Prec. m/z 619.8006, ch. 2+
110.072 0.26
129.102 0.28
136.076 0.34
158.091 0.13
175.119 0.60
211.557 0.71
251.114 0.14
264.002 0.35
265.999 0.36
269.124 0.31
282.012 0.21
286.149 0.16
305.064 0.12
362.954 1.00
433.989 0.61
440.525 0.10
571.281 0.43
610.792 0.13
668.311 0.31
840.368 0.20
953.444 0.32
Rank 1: ERLGDMYQAR
Match confidence: 90%
Modified residues: none | Calculated mass: 1237.5874 Da | Precursor mass error: -0.6 ppm | Share of listed intensity explained: 42% | Bonds covered: 4 of 9 | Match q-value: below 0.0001 | Order not fixed by the main ion series: E1-R2, G4-D5, M6-A9
What each peak is:
ion	m/z
y1	175.119
b5	571.281
immonium Y	136.076
y8	953.444
y5	668.311
b2-NH3	269.124
y7	840.368
b2	286.149
y1-NH3	158.091
prec-H2O²⁺	610.792

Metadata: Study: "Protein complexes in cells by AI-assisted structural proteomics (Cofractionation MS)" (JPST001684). In terms of species, the sample is from Bacillus subtilis subsp. subtilis str. 168. Recorded for this sample: strain: 168. Digestion enzyme: trypsin. MS used: Q Exactive.